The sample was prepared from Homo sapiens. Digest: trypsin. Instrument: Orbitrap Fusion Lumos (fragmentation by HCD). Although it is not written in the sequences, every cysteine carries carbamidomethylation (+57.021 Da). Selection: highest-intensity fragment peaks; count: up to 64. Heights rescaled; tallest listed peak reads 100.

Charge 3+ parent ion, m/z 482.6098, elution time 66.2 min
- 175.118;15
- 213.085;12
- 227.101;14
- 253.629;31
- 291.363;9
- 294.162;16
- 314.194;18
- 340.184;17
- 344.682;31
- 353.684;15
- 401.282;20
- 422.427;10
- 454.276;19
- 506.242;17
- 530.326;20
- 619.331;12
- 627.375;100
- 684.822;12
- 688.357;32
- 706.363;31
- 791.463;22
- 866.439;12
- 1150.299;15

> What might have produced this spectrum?
1. RHPDLSIPELLR: 0.99

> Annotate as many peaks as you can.
y5: 627.375
b6-H2O: 688.357
b4++: 253.629
b6-H2O++: 344.682
b6: 706.363
y3: 401.282
y4: 530.326
y5++: 314.194
b4: 506.242
int(IPE): 340.184
b2: 294.162
y1: 175.118
b6++: 353.684
int(PE): 227.101
int(PD): 213.085
b5: 619.331

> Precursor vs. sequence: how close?
The mass error is -5.2 ppm, as the calculated m/z is 482.6123.

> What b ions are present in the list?
b2, b4, b5 and b6.